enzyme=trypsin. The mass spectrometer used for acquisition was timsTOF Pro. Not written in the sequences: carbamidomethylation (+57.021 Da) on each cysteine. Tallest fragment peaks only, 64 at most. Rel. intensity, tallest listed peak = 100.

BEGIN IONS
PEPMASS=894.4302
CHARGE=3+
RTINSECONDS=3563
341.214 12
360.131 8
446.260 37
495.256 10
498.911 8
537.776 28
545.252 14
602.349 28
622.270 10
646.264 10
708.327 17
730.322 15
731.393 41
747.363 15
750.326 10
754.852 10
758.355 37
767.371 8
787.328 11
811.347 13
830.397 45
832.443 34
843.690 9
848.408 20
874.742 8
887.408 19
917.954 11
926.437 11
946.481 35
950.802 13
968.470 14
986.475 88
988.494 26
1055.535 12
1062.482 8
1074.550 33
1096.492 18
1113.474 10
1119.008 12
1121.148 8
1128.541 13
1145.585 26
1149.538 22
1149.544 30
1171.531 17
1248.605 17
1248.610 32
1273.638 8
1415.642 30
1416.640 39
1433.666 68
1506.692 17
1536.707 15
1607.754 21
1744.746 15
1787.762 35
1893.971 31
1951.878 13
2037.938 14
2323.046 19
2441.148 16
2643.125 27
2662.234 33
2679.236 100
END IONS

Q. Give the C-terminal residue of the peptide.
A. Residue: lysine (K).

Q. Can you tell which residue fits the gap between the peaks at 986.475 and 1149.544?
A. The two peaks differ by 163.069; this matches tyrosine (Y), residue mass 163.063.

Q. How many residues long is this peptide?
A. Residue count: 26.

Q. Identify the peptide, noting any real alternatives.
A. {"VAAVSSEDAGVYVCQAQNTEGVAEVK": "99%"}

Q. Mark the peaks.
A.
b11	986.475
y13	1433.666
b9	830.397
y7	731.393
y13-NH3	1416.640
y4	446.260
y14-NH3²⁺	758.355
y9	946.481
y8	832.443
y10	1074.550
b13	1248.610
y13-H2O	1415.642
b12	1149.544
y10²⁺	537.776
y6	602.349
y11	1145.585
b16	1607.754
y15²⁺	848.408
y22-H2O	2323.046
b10	887.408
y13-H2O²⁺	708.327
b15	1536.707
b11-H2O	968.470
y19	2037.938
y11-NH3	1128.541
y21-NH3²⁺	1119.008
b4	341.214
y17-NH3²⁺	917.954
y17²⁺	926.437
y12	1273.638
int. CQA	360.131